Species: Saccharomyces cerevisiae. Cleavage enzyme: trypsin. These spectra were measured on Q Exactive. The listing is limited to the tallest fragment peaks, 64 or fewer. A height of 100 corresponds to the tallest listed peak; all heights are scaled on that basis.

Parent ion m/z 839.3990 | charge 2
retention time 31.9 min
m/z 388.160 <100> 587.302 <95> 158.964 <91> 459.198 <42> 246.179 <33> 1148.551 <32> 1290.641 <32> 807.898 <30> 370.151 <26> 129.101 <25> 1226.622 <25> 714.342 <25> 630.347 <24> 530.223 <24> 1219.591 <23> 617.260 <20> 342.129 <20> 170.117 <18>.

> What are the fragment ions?
246.179 y2 +VK
587.302 y5 +PED
1148.551 y10
1219.591 y11 +A
1290.641 y12 +A
714.342 y13++ +H
388.160 b3 +SYH
459.198 b4 +A
530.223 b5 +A
617.260 b6 +S
129.101 y1-H2O
370.151 b3-H2O
342.129 int. PED

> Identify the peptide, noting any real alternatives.
1) SYHAASQM(+15.99)AKPEDVK 99%